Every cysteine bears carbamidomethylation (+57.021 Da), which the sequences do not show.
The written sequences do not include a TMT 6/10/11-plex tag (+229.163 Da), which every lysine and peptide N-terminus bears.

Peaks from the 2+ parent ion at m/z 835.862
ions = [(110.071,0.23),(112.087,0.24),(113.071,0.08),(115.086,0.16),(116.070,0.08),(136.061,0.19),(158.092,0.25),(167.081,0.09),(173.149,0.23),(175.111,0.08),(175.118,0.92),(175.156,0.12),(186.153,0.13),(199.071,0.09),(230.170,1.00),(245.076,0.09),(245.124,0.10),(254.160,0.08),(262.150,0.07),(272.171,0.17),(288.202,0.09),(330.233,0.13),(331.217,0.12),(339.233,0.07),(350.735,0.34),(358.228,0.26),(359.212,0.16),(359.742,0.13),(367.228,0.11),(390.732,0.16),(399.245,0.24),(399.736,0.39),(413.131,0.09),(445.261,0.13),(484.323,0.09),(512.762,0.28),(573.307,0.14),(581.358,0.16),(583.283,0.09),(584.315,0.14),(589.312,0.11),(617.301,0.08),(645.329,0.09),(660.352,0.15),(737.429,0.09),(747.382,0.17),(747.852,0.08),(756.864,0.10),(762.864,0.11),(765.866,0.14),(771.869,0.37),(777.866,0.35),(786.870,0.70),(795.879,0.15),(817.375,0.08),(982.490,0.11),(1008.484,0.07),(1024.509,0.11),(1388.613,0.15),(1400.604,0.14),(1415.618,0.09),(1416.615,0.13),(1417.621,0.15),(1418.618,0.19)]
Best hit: QSSGASSSS[Phospho]FSSSR
Assignment confidence: 35%
Close rivals: QSSGASSS[Phospho]SFSSSR (30%); QSSGASS[Phospho]SSFSSSR (20%); QSSGASSSSFS[Phospho]SSR (5%)
Observed mass: 1669.709 Da
Ion assignments (first sequence): 112.087 -> Imm-R-NH3; 158.092 -> y1-NH3; 175.118 -> y1; 230.170 -> intact tag; 245.124 -> y2-NH3; 262.150 -> y2; 330.233 -> a1; 358.228 -> b1; 445.261 -> b2; 583.283 -> y5; 589.312 -> b4; 660.352 -> b5; 747.382 -> b6; 786.870 -> prec-H3PO4++

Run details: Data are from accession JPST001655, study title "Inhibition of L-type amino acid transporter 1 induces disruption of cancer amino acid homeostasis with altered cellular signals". Sample organism: Homo sapiens. The sample: material: biliary tract cancer cells; strain: KKU-100; time: 15 min; extract: Fe(III)-IMAC phosphopeptide enrichment. For digestion, trypsin was used. MS instrument: Q Exactive.